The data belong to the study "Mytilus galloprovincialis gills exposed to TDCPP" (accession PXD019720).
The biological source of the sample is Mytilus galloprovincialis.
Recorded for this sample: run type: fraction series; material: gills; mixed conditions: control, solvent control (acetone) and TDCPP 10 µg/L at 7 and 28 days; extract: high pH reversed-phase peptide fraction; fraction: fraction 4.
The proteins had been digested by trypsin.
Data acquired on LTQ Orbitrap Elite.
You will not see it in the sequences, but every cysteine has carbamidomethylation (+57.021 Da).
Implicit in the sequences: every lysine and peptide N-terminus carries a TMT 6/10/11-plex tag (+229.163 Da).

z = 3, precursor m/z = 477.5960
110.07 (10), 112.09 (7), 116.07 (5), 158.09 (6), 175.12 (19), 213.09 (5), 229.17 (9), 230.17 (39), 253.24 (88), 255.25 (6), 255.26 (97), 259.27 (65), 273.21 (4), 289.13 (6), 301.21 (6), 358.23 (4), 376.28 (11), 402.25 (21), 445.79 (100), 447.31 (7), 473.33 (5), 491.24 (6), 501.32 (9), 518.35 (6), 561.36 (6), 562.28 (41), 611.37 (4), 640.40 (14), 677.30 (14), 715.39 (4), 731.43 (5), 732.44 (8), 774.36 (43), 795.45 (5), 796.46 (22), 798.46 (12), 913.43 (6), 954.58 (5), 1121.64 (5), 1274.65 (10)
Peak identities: 112.09 -> immonium R-NH3; 158.09 -> y1-NH3; 175.12 -> y1; 230.17 -> whole tag; 273.21 -> a1; 289.13 -> y2-NH3; 301.21 -> b1; 402.25 -> b2; 473.33 -> a3; 491.24 -> y4; 501.32 -> b3; 562.28 -> y5; 640.40 -> b4-NH3; 677.30 -> y6; 774.36 -> y7; 913.43 -> y8-NH3
Proposed sequence: ATVRPDAGQMR
Confidence: firm
Competing matches: none close
PTMs: only the fixed ones | Calculated mass: 1429.7663 Da | Error: -0.1 ppm | Explained intensity: 33% | Bond coverage: 8 of 10 | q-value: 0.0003 | Organism: Mytilus galloprovincialis | Observed mass: 1429.766 Da | Residues the ladder does not order: G8-M10